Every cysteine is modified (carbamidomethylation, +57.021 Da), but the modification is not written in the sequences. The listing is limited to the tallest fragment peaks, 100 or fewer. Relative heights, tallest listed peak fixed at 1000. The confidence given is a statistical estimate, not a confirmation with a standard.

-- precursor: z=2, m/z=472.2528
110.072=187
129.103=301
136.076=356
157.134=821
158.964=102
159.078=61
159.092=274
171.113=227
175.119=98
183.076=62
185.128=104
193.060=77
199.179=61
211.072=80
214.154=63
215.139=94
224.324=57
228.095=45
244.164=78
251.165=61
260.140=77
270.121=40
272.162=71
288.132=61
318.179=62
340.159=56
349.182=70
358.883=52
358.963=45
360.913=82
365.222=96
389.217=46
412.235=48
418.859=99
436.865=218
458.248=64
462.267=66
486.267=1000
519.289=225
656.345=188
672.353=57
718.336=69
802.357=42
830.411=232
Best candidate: IGTWPAGNK, 99%
Mods: none
Elemental formula: C43H66N12O12
Theoretical neutral mass: 942.4923 Da
Intensity explained: 38%
Backbone bonds with an ion: 6 of 8
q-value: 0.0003
Order not shown by the fragments: G7-K9
Assignments: 129.103 y1-H2O+, 159.092 imm W, 171.113 b2+, 244.164 a3+, 272.162 b3+, 318.179 y3+, 389.217 y4+, 458.248 b4+, 486.267 y5+, 672.353 y6+, 830.411 y8+

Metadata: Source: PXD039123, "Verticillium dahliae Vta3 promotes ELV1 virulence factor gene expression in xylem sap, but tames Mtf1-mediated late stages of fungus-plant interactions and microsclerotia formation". The sample was sourced from Verticillium dahliae JR2. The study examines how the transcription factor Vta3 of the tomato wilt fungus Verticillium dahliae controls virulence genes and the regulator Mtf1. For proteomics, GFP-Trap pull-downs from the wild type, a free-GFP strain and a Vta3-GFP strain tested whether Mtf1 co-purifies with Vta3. The sample: strain: JR2; material: mycelium; medium: potato dextrose medium; time: 5 days growth; extract: GFP-Trap pull-down eluate. Digested with trypsin. The mass spectrometer used for acquisition was Q Exactive HF. Multiply charged fragments may be listed at their singly charged m/z, since the data were charge-deconvoluted.